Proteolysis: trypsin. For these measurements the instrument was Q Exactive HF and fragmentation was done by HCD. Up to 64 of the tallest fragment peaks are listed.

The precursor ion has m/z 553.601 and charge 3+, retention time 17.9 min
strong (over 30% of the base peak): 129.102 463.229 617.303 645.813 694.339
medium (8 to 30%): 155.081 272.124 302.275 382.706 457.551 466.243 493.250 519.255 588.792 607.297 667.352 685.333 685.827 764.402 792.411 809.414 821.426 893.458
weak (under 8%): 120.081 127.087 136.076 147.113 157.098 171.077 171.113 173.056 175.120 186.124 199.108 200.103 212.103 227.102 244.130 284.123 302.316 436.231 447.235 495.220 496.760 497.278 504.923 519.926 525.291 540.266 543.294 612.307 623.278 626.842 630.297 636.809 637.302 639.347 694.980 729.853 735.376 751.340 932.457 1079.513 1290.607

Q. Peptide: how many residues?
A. Its length is 18 residues.

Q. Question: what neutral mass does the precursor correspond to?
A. 1657.781 Da, i.e. (m/z − 1.00728) × 3.

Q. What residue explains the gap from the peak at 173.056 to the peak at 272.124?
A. The spacing of 99.068 matches valine (V), whose residue mass is 99.068.

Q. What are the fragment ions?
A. 175.120 (y1+ +R), 436.231 (y4+ +GFG), 493.250 (y5+ +G), 607.297 (y6+ +N), 735.376 (y7+ +K), 792.411 (y8+ +G), 893.458 (y9+ +T), 447.235 (y9++), 1079.513 (y11+ +GE), 540.266 (y11++), 588.792 (y12++ +P), 617.303 (y13++ +G), 1290.607 (y14+ +G), 645.813 (y14++), 694.339 (y15++ +P), 463.229 (y15+++), 173.056 (b2+ +DG), 272.124 (b3+ +V), 637.302 (b8+), 636.809 (y14-H2O++), 685.333 (y15-H2O++), 685.827 (y15-NH3++), 244.130 (a3+), 127.087 (internal-PG-CO), 129.102 (internal-GV-CO), 155.081 (internal-PG), 157.098 (internal-GV), 186.124 (internal-GK), 212.103 (internal-PGG), 284.123 (internal-PGE), 495.220 (internal-PGGPGE), 120.081 (immonium F)

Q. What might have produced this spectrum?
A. DGVPGGPGETGKNGGFGR (near certain, 99%)